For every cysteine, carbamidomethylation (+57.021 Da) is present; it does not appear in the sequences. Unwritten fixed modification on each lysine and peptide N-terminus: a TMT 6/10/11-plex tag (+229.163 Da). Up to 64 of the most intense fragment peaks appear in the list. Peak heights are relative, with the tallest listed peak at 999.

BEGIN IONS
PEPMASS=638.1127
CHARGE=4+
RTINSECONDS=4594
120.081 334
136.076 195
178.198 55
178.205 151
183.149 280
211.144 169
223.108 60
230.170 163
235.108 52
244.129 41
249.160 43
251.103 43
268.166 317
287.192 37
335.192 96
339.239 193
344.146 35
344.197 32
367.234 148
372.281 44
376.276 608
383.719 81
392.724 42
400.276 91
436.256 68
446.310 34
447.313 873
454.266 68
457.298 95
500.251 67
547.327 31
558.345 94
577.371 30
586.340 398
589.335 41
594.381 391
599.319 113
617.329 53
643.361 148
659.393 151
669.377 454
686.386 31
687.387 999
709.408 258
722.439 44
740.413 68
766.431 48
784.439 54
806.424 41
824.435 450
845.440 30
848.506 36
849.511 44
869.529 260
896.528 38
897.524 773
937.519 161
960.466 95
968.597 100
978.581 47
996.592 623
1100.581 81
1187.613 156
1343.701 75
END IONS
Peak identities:
y1	376.276
y2	447.313
y3	594.381
y4	709.408
y5	824.435
y6	937.519
y7	1100.581
y8	1187.613
y10	1343.701
b1	287.192
b2	400.276
b3	457.298
b4	586.340
b5	687.387
b6	784.439
b7	897.524
b8	996.592
y5-18	806.424
b5-18	669.377
b6-18	766.431
b8-18	978.581
a2	372.281
a4	558.345
a5	659.393
a7	869.529
a8	968.597
internal PI-28	183.149
internal PI	211.144
internal SY-28	223.108
internal GVS	244.129
internal SY	251.103
internal PLG	268.166
internal IDD	344.146
internal VPLG	367.234
internal PLGVS	454.266
internal PIVPLG	577.371
internal PLGVSY	617.329
immonium F	120.081
immonium Y	136.076
tag ion	230.170
Plausible peptides:
* GIGETPIVPLGVSYIDDFAK (confidence 0.99)
Mods: only the fixed ones
Calculated monoisotopic mass: 2548.4194 Da
Mass error: +0.9 ppm
Matched intensity: 85%
Source protein: Solute carrier organic anion transporter family member 1B2 (Slco1b2, Q9JJL3)
Position in protein: 177-196
Species: Mus musculus
Observed mass: 2548.422 Da

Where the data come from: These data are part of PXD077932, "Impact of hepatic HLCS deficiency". Source species: Mus musculus. Sample details: run type: fraction series; material: liver; genotype: Hlcs floxed; time: 24 h fasted; tmt mix: eGFP-injected control and iCre-injected Hlcs liver knockout; fraction: 8. Enzymatic digestion was performed using trypsin. How were the spectra acquired? On Orbitrap Fusion Lumos, using HCD.